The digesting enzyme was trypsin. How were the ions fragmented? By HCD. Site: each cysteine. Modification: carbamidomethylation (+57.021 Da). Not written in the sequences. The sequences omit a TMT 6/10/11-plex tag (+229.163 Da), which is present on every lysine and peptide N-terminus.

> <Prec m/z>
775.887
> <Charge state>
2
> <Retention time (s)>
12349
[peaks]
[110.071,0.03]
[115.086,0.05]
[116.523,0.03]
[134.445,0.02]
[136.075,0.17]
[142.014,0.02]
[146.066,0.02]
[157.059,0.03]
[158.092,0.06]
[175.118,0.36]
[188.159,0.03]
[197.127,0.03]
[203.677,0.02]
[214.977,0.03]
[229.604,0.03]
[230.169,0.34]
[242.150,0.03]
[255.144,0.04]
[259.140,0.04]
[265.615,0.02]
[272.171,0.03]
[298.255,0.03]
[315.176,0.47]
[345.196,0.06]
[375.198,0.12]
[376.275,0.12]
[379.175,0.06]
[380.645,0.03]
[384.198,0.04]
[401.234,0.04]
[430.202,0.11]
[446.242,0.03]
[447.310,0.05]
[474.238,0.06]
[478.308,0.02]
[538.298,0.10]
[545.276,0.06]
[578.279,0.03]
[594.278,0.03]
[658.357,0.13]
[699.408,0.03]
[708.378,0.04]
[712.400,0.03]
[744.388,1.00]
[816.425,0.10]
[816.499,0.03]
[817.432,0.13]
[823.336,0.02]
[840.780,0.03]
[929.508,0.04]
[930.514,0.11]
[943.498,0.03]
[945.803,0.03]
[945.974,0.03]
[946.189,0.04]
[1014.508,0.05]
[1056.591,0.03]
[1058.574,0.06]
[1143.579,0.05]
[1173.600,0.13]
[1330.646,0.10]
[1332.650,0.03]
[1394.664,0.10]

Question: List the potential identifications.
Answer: DEALSAIQDGM(ox)R [99%]

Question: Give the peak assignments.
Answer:
| m/z | ion |
|---|---|
| 175.12 | y1 +R |
| 379.18 | y3 +GM(ox) |
| 345.20 | b1 +D |
| 474.24 | b2 +E |
| 545.28 | b3 +A |
| 658.36 | b4 +L |
| 816.43 | b6 +SA |
| 929.51 | b7 +I |
| 158.09 | y1-NH3 |
| 315.18 | y3-CH4SO |
| 430.20 | y4-CH4SO |
| 446.24 | a2 |
| 230.17 | intact tag |

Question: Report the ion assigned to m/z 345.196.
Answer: For m/z 345.196, the assignment is b1: the first residue (D), charge 1+.

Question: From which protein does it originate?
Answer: Coiled-coil domain-containing protein 40 homolog (CCDC40, A8IQT2), residues 181 to 192 (other genes whose proteins hold it: 2).